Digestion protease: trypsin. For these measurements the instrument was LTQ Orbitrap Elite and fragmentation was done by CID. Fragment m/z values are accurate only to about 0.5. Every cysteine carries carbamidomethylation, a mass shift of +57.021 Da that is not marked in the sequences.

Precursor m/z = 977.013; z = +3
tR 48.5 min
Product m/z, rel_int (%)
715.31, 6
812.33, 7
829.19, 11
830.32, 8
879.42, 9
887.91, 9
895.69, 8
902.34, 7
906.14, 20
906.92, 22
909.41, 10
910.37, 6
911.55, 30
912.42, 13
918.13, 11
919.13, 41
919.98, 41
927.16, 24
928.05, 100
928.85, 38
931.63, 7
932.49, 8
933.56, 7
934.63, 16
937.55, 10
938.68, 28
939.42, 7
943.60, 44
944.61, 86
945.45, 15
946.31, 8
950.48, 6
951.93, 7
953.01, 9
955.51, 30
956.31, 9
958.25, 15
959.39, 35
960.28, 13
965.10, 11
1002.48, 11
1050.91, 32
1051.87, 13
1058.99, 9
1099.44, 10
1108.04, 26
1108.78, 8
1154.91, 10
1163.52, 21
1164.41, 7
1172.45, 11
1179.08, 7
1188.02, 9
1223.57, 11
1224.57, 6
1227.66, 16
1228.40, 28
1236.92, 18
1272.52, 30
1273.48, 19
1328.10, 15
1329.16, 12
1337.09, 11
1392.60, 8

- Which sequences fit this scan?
  GAQEAEENPDADREFDDES(ph)S(ph)EDGEK
Reliability: 99%

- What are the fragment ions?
  b7 715.31; b8-NH3 812.33; b8 829.19; b16(2+) 887.91; y15-H3PO4(2+) 895.69; y14(2+) or b9-NH3 909.41; parent-H3PO4(3+) 944.61; y24(3+) 958.25; y16(2+) 1002.48; y17(2+) 1050.91; y18-H3PO4(2+) 1058.99; y18(2+) 1108.04; y19(2+) or y10-H3PO4 1172.45; y21-H3PO4(2+) 1223.57; y20(2+) 1236.92; y21(2+) 1272.52; y22(2+) 1337.09

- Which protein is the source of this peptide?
  Nuclear speckle splicing regulatory protein 1 (Nsrp1, Q5NCR9), residues 236 to 260.

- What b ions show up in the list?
  b7, b8 and b16.